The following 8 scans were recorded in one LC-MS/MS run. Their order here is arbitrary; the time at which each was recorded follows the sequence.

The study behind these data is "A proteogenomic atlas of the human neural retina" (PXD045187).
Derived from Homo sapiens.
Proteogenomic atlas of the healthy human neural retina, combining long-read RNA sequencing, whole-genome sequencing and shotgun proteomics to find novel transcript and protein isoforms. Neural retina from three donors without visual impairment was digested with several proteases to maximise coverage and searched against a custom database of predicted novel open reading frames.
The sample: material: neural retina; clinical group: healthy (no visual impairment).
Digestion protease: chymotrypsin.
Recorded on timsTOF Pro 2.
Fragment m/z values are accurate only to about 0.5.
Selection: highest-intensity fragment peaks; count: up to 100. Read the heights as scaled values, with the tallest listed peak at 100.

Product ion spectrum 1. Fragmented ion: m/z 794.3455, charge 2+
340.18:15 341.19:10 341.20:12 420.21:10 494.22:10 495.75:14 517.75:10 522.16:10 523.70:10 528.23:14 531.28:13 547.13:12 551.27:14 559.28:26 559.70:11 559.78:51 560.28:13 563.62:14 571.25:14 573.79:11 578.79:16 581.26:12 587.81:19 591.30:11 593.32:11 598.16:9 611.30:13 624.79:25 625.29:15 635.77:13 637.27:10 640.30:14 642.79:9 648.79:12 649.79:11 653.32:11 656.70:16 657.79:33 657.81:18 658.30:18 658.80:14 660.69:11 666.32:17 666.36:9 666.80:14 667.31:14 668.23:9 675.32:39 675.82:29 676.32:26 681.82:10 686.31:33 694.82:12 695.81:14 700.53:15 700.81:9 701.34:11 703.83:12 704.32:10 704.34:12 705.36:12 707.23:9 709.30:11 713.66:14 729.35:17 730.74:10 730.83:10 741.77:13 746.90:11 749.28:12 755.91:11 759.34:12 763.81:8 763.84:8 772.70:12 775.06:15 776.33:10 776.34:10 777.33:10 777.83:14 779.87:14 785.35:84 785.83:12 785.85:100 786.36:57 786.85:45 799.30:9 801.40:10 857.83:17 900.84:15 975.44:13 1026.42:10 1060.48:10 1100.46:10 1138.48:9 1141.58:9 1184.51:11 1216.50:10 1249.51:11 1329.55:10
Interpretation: QMGSNKGASQAGMTGY 99%
Peak labels:
| m/z | ion |
|---|---|
| 340.18 | y3 |
| 528.23 | y5 |
| 1184.51 | y12 |
| 1060.48 | b11 |
| 686.31 | b7-NH3 |
| 1100.46 | b12-NH3 |
| 675.32 | b14^2+ or a7 |
| 785.35 | p-H2O^2+ |
Recorded at 14.2 min

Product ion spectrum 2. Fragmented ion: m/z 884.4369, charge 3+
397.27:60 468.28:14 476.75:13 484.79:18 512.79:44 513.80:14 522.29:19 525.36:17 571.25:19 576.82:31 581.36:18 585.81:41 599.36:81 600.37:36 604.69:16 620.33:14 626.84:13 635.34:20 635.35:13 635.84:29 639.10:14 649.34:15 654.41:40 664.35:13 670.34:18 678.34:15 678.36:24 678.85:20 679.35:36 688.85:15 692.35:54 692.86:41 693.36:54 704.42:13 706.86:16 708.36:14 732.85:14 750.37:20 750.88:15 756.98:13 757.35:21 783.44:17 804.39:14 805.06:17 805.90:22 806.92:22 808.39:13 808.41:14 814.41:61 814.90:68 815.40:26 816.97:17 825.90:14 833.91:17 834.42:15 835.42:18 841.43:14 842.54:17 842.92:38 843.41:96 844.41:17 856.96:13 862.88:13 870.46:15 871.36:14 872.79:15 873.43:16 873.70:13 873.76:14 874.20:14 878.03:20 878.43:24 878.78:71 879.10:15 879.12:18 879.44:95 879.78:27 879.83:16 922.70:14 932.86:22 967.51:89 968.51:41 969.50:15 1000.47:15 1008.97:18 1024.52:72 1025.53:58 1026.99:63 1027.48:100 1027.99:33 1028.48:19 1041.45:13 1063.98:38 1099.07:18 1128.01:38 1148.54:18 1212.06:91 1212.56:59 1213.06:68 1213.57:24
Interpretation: EKVELPSEEQVSGSQGPSEEKPAPL 99%
Peak labels:
| m/z | ion |
|---|---|
| 397.27 | y4 |
| 525.36 | y5 |
| 654.41 | y6 |
| 870.46 | y8 |
| 967.51 | y9 |
| 1024.52 | y10 |
| 620.33 | y12^2+ |
| 692.35 | y14^2+ |
| 1027.48 | y20^2+ |
| 599.36 | b5 |
| 1041.45 | b9 |
| 706.86 | b13^2+ |
| 750.37 | b14^2+ |
| 814.41 | b15^2+ |
| 842.92 | b16^2+ |
| 1063.98 | b20^2+ |
| 1128.01 | b21^2+ |
| 1212.06 | b23^2+ |
| 468.28 | b4-H2O |
| 581.36 | b5-H2O |
| 678.34 | b12^2+ or b6-H2O |
| 783.44 | y7 or b7 |
| 878.78 | p-H2O^3+ |
| 600.37 | b5 iso1 |
| 968.51 | y9 iso1 |
| 1025.53 | y10 iso1 |
Recorded at 23.5 min

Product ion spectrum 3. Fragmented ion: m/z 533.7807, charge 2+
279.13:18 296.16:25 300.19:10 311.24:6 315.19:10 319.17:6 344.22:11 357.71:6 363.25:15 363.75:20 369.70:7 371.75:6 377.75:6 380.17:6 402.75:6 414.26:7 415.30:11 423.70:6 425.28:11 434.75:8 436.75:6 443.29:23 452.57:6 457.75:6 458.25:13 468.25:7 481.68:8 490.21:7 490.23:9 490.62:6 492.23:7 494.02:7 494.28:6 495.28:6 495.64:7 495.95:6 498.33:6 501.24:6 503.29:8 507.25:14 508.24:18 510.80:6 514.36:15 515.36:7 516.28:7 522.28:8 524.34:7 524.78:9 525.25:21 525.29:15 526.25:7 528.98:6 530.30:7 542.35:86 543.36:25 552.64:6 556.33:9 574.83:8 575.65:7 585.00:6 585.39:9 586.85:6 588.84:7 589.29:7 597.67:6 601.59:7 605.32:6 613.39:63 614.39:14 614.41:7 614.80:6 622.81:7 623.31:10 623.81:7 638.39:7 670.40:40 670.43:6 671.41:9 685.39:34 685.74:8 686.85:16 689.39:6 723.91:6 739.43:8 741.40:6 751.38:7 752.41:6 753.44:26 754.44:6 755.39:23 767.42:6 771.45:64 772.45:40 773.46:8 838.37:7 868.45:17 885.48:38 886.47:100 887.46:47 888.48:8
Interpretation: KSQVVAGTNY 99%
Peak labels:
| m/z | ion |
|---|---|
| 296.16 | y2 |
| 525.25 | y5 |
| 344.22 | b3 |
| 443.29 | b4 |
| 542.35 | b5 |
| 613.39 | b6 |
| 670.40 | b7 |
| 771.45 | b8 |
| 885.48 | b9 |
| 279.13 | y2-NH3 |
| 380.17 | y3-NH3 |
| 507.25 | y5-H2O |
| 508.24 | y5-NH3 |
| 425.28 | b4-H2O |
| 524.34 | b5-H2O |
| 753.44 | b8-H2O |
| 868.45 | b9-NH3 |
| 415.30 | a4 |
| 514.36 | a5 |
| 585.39 | a6 |
| 524.78 | p-H2O^2+ |
| 543.36 | b5 iso1 |
| 614.39 | b6 iso1 |
| 772.45 | b8 iso1 |
Recorded at 12.8 min

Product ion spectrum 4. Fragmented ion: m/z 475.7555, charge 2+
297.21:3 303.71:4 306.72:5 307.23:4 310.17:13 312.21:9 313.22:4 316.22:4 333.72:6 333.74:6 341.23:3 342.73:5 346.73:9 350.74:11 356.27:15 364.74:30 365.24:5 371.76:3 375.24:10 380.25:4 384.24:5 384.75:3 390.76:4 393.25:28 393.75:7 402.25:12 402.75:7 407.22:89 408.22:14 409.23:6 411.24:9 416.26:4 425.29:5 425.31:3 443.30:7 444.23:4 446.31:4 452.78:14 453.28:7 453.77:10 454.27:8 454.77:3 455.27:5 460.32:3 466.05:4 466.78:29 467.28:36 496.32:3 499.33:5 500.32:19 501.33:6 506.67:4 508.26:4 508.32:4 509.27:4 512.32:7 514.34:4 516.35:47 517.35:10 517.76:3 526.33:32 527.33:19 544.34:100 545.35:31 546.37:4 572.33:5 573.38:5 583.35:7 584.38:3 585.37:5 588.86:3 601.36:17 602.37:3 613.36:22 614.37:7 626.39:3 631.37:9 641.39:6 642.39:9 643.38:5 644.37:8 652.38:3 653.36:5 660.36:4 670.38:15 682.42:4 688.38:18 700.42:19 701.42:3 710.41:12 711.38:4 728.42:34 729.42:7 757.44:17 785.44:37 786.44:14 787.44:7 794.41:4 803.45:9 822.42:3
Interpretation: RAKSTPSGF 99%
Peak labels:
| m/z | ion |
|---|---|
| 310.17 | y3 |
| 407.22 | y4 |
| 508.26 | y5 |
| 794.41 | y8 |
| 356.27 | b3 |
| 443.30 | b4 |
| 544.34 | b5 |
| 641.39 | b6 |
| 728.42 | b7 |
| 785.44 | b8 |
| 425.29 | b4-H2O |
| 526.33 | b5-H2O |
| 710.41 | b7-H2O |
| 613.36 | a6 |
| 700.42 | a7 |
| 757.44 | a8 |
| 466.78 | p-H2O^2+ |
| 408.22 | y4 iso1 |
| 545.35 | b5 iso1 |
| 729.42 | b7 iso1 |
| 786.44 | b8 iso1 |
Recorded at 8.7 min

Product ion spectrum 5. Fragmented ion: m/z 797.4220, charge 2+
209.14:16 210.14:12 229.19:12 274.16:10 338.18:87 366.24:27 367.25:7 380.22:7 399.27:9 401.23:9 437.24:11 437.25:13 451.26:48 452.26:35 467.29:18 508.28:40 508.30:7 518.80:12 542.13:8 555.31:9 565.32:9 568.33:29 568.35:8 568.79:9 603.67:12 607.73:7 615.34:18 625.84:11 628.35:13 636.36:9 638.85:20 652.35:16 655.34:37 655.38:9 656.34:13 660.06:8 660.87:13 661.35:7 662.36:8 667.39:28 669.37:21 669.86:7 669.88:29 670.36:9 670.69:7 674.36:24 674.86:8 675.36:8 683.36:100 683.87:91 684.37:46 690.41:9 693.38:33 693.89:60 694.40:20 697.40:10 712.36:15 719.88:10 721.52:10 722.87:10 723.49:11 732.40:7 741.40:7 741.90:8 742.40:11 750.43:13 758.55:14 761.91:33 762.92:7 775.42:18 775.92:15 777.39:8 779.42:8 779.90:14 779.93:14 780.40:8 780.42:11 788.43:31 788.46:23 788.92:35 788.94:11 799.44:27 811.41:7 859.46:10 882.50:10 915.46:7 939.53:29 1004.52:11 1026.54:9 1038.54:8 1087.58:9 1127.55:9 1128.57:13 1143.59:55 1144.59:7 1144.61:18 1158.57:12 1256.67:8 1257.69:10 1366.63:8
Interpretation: AHEIGFGSKVTTHPL 99%
Peak labels:
| m/z | ion |
|---|---|
| 229.19 | y2 |
| 366.24 | y3 |
| 467.29 | y4 |
| 568.33 | y5 |
| 667.39 | y6 |
| 882.50 | y8 |
| 939.53 | y9 |
| 1143.59 | y11 |
| 1256.67 | y12 |
| 693.38 | y13^2+ |
| 761.91 | y14^2+ |
| 209.14 | b2 |
| 338.18 | b3 |
| 451.26 | b4 |
| 508.28 | b5 |
| 655.34 | b6 |
| 712.36 | b7 |
| 799.44 | b8 |
| 1026.54 | b10 |
| 1127.55 | b11 |
| 683.36 | b13^2+ |
| 777.39 | y7-H2O |
| 788.43 | p-H2O^2+ |
| 367.25 | y3 iso1 |
| 1144.59 | y11 iso1 |
Recorded at 19.2 min

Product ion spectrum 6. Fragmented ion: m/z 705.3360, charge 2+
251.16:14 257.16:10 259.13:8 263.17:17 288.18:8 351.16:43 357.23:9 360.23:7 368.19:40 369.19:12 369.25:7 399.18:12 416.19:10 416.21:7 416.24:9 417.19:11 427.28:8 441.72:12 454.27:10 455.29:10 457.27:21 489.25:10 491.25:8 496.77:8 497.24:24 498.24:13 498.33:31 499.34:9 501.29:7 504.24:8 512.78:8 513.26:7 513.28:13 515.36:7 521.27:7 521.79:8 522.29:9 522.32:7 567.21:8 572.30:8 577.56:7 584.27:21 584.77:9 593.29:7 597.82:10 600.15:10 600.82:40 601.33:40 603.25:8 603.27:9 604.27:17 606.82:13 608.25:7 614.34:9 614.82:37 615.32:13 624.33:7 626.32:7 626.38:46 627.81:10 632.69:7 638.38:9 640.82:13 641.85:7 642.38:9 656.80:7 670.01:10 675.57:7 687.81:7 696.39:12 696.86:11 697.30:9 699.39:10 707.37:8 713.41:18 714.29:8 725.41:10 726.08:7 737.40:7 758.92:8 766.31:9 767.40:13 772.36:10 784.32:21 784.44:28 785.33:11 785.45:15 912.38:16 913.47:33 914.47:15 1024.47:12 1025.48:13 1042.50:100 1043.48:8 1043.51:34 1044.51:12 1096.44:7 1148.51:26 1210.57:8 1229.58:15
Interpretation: AAKNLQSAEEWY 99%
Peak labels:
| m/z | ion |
|---|---|
| 368.19 | y2 |
| 497.24 | y3 |
| 697.30 | y5 |
| 784.32 | y6 |
| 912.38 | y7 |
| 1025.48 | y8 |
| 670.01 | y11^2+ |
| 498.33 | b5 |
| 626.38 | b6 |
| 713.41 | b7 |
| 784.44 | b8 |
| 913.47 | b9 |
| 1042.50 | b10 |
| 614.82 | b11^2+ |
| 351.16 | y2-NH3 |
| 608.25 | y4-H2O |
| 767.40 | b8-NH3 |
| 1024.47 | b10-H2O |
| 1210.57 | b11-H2O |
| 357.23 | a4 |
| 369.19 | y2 iso1 |
| 499.34 | b5 iso1 |
| 714.29 | b7 iso1 |
| 785.33 | b8 iso1 |
| 914.47 | b9 iso1 |
| 1043.48 | b10 iso1 |
Recorded at 23.7 min

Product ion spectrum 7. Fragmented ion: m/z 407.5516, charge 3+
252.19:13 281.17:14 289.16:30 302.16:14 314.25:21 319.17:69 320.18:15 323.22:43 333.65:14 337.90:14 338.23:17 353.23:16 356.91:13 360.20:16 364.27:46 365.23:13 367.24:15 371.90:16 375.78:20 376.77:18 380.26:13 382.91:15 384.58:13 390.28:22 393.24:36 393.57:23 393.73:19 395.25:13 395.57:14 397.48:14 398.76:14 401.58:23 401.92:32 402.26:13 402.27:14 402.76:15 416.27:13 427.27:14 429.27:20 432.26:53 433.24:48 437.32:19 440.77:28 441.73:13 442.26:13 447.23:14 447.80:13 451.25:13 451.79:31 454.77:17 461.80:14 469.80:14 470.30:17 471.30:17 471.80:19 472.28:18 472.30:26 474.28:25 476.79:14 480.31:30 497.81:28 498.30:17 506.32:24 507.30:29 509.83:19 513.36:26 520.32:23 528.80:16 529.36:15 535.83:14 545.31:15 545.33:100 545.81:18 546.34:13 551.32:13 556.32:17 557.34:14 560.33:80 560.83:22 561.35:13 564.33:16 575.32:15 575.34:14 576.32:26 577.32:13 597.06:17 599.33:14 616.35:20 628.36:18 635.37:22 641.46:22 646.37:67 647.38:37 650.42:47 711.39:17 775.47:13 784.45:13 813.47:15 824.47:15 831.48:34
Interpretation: TC[Carbamidomethyl]KGKTILHY 99%
Peak labels:
| m/z | ion |
|---|---|
| 319.17 | y2 |
| 432.26 | y3 |
| 545.33 | y4 |
| 646.37 | y5 |
| 831.48 | y7 |
| 416.27 | y7^2+ |
| 480.31 | y8^2+ |
| 560.33 | y9^2+ |
| 390.28 | b3 |
| 447.23 | b4 |
| 575.32 | b5 |
| 395.25 | b7^2+ |
| 451.79 | b8^2+ |
| 520.32 | b9^2+ |
| 401.92 | p-H2O^3+ |
| 647.38 | y5 iso1 |
Recorded at 11.2 min

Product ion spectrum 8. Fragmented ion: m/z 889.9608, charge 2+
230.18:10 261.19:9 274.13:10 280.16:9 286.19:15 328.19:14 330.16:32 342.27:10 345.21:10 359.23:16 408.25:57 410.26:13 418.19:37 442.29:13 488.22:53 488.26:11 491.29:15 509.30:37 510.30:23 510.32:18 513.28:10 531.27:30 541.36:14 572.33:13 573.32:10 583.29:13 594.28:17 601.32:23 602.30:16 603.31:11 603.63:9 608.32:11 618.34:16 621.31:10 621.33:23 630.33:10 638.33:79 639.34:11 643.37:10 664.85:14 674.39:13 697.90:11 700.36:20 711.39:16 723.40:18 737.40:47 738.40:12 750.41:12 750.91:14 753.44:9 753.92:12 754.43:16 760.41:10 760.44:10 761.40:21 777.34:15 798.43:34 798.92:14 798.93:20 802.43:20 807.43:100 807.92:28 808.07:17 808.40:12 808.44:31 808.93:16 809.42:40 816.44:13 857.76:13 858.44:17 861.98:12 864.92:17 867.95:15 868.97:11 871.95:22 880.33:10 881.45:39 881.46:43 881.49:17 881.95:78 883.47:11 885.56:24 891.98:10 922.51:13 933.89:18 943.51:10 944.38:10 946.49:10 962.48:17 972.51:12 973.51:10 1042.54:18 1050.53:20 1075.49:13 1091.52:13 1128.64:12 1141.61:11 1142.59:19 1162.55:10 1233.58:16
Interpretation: SADVDIKELAVETKNF 99%
Peak labels:
| m/z | ion |
|---|---|
| 280.16 | y2 |
| 408.25 | y3 |
| 509.30 | y4 |
| 638.33 | y5 |
| 737.40 | y6 |
| 808.40 | y7 |
| 1050.53 | y9 |
| 753.44 | y13^2+ |
| 274.13 | b3 |
| 488.22 | b5 |
| 601.32 | b6 |
| 858.44 | b8 |
| 1042.54 | b10 |
| 1141.61 | b11 |
| 807.43 | b15^2+ |
| 491.29 | y4-H2O |
| 621.33 | y5-NH3 |
| 583.29 | b6-H2O |
| 711.39 | b7-H2O |
| 345.21 | a4 |
| 881.45 | p-H2O^2+ |
| 639.34 | y5 iso1 |
| 738.40 | y6 iso1 |
Recorded at 30.5 min